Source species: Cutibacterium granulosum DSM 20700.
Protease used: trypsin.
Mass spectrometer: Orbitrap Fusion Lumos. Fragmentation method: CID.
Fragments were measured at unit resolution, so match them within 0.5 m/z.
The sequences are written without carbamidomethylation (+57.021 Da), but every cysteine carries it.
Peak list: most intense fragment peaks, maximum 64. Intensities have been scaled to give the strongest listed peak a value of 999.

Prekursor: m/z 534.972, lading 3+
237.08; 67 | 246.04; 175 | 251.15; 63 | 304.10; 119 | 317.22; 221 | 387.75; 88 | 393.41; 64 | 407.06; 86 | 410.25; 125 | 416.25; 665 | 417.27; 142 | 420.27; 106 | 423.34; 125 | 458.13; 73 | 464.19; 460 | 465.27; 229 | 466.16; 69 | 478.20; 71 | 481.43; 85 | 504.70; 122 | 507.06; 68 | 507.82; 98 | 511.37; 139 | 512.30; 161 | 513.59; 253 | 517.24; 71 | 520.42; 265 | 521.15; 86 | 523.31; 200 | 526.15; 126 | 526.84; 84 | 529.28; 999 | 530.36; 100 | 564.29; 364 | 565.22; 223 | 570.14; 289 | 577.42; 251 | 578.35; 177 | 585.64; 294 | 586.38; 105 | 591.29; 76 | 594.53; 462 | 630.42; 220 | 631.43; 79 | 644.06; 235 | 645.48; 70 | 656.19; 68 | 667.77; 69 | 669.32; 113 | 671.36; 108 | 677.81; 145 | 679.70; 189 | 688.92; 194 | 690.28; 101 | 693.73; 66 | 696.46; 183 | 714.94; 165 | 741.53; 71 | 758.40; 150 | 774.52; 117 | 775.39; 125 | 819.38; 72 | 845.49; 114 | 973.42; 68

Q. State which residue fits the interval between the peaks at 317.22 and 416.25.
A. Gap 99.03: valine (V), residue mass 99.07.

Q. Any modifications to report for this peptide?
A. No, none to report.

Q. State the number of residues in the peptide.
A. Number of residues: 15.

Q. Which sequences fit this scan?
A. HDPTIPLAQTIVAAR (99%)

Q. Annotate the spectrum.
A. 416.25 -> y4, 594.53 -> b11++, 564.29 -> b5, 520.42 -> y10++, 644.06 -> b12++, 317.22 -> y3, 630.42 -> y6, 679.70 -> b13++, 246.04 -> y2, 714.94 -> b14++, 512.30 -> y5-NH3, 758.40 -> y7, 417.27 -> y4 13C, 511.37 -> y5-H2O or y10-H2O++, 423.34 -> b8++, 774.52 -> b7, 845.49 -> b8, 387.75 -> b7++, 631.43 -> y6 13C, 478.20 -> b9-H2O++, 973.42 -> b9

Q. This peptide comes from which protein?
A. Allantoate amidohydrolase (H641_04856, U1GFG6), residues 118 to 132.

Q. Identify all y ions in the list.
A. y2, y3, y4, y6, y7 and y10.